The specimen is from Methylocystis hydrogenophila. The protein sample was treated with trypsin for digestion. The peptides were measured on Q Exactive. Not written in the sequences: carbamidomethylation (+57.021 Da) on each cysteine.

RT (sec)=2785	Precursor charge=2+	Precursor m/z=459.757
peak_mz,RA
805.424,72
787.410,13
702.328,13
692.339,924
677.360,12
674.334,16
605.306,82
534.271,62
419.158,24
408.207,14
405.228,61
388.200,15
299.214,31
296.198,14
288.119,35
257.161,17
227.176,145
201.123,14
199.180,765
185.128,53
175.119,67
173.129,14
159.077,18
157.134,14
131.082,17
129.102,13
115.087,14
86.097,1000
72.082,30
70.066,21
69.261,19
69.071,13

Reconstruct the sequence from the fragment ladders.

A precursor at m/z 459.757 with charge 2+ means a neutral mass of 917.499 Da.

Here is the y series, read from the C-terminus and starting from water plus a proton (19.018):
y1 175.119: +156.101 = R
y3 405.228: +230.109 = possibly E + T, or M + V
y4 534.271: +129.043 = E
y5 605.306: +71.035 = A
y6 692.339: +87.033 = S
y7 805.424: +113.085 = L/I
The gap from the last y ion to the whole peptide (MH+) is 113.08, which corresponds to L/I

So far the sequence reads LLSAE<230.109>R, with masses in place of the unread parts. L is written for L/I.

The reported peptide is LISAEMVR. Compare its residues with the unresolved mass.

Gap 230.109 -> MV (230.109)
Total: 917.500 Da calculated, 917.499 Da from the precursor.

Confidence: 0.99
Fragment ions:
* 72.08 = imm. V
* 86.10 = imm. L/I
* 131.08 = SA-CO internal
* 159.08 = SA internal
* 173.13 = IS-CO internal
* 175.12 = y1
* 199.18 = a2
* 201.12 = IS internal
* 227.18 = b2
* 257.16 = y2-NH3
* 288.12 = SAE internal
* 296.20 = b3-H2O
* 388.20 = y3-NH3
* 405.23 = y3
* 419.16 = SAEM internal
* 534.27 = y4
* 605.31 = y5
* 674.33 = y6-H2O
* 692.34 = y6
* 787.41 = y7-H2O
* 805.42 = y7